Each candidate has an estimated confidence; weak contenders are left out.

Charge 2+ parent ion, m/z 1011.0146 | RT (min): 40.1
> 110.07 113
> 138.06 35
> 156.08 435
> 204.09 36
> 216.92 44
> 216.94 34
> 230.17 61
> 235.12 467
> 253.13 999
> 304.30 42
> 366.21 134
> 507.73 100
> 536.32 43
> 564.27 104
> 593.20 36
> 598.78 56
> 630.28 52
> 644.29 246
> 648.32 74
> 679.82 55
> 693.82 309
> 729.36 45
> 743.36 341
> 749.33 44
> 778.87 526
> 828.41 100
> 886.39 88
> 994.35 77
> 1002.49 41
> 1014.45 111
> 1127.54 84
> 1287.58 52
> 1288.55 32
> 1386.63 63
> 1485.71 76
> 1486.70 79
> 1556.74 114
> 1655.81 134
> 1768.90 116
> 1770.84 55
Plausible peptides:
#1 [+229.1629]-TC[+57.0215]EEHQLC[+57.0215]VVAVLPH	99%
PTMs: a TMT 6/10/11-plex tag on the N-terminus, carbamidomethylation on C2 and carbamidomethylation on C8; Calculated mass: 2020.0073 Da; Mass error: +3.6 ppm; Share of listed intensity explained: 85%; Neutral mass: 2020.015 Da; Cleavage: one end was not made by the enzyme
Marked peaks: {"y2": 253.13, "b11 2+": 778.87, "y2-H2O": 235.12, "y1": 156.08, "b10 2+": 743.36, "b9 2+": 693.82, "b8 2+": 644.29, "y3": 366.21, "b12": 1655.81, "b13": 1768.90, "b11": 1556.74, "imm H": 110.07, "b6": 1014.45, "b7 2+": 564.27, "b12 2+": 828.41, "b5": 886.39, "b7": 1127.54, "b10 isotope": 1486.70, "b10": 1485.71, "b9": 1386.63, "cleaved tag": 230.17, "b4": 749.33, "y5": 536.32, "prec-NH3 2+": 1002.49}

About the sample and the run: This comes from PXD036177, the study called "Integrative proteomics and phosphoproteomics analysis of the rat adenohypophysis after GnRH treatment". The analysed material came from Rattus norvegicus. Sample details: material: adenohypophysis; multiplexed conditions: negative control and GnRH (gonadorelin) treated. Proteolysis was carried out with trypsin. Fragmentation: HCD; instrument: Q Exactive HF.